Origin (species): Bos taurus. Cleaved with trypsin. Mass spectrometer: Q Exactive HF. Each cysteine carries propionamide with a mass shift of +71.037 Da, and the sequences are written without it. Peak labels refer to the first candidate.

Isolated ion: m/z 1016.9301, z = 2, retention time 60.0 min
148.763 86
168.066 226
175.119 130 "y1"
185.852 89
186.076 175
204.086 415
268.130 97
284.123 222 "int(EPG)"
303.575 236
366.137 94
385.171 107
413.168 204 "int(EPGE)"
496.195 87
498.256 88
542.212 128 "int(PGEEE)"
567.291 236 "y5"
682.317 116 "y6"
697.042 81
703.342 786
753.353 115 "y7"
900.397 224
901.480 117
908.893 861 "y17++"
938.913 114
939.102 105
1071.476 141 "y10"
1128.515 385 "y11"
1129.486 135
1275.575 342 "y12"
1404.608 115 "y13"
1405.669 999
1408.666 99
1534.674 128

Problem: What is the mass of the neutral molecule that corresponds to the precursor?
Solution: It comes to 2031.846 Da, via (m/z − 1.00728) × 2.

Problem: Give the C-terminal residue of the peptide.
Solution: Arginine, symbol R.

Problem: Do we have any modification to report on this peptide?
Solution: Nope.

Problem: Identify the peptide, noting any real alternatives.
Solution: SEPGEEEFGGNFADTGSFR
Match confidence: very high, 99%

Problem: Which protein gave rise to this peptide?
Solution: Protein transport protein sec16 (SEC16A, F1N6K7), residues 2021 to 2039.

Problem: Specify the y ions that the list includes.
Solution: y1, y5, y6, y7, y10, y11, y12, y13 and y17.